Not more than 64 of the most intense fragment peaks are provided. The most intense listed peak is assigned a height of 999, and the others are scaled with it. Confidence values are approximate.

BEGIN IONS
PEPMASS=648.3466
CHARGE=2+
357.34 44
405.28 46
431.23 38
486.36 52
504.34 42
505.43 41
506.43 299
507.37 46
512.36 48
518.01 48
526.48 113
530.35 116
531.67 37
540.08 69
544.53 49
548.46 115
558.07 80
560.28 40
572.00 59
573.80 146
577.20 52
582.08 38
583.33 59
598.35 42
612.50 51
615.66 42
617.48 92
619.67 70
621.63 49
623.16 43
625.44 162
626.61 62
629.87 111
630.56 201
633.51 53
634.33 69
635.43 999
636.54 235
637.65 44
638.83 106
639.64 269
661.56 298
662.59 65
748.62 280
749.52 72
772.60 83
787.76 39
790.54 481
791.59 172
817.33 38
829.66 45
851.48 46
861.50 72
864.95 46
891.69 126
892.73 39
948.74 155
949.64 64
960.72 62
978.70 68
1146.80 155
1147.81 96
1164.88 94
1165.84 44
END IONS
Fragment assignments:
405.28 → y3 +SWI
506.43 → y4 +T
635.43 → y5 +E
748.62 → y6 +L
948.74 → y8 +SL
548.46 → b5
661.56 → b6 +L
790.54 → b7 +E
891.69 → b8 +T
978.70 → b9 +S
1164.88 → b10 +W
617.48 → y5-H2O
530.35 → b5-H2O
772.60 → b7-H2O
960.72 → b9-H2O
1146.80 → b10-H2O
633.51 → a6
639.64 → prec-H2O++
507.37 → y4 isotope
636.54 → y5 isotope
662.59 → b6 isotope
749.52 → y6 isotope
791.59 → b7 isotope
892.73 → b8 isotope
949.64 → y8 isotope
1147.81 → b10-H2O isotope
1165.84 → b10 isotope
ID: TFVSLLETSWI (confidence 0.99)
Modified residues: none
Elemental formula: C62H94N12O18
Intensity explained: 66%
Bonds covered: 7 of 10
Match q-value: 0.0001
Species: Selaginella moellendorffii
Observed mass: 1294.679 Da
Residues the ladder does not order: T1-V3, S4-L5

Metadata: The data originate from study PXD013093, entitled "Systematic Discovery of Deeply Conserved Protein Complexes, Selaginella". Taxon: Selaginella moellendorffii. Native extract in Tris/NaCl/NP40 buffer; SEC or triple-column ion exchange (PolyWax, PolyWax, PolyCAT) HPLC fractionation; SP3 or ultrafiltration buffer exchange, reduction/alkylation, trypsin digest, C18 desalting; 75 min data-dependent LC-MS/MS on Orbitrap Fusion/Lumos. Recorded for this sample: run type: fraction series; material: green tissue; extract: native protein extract, size exclusion chromatography; fraction: SEC fraction 26. The digestion used trypsin. Instrument for these spectra: Orbitrap Fusion Lumos. Fragments were measured at unit resolution, so match them within 0.5 m/z.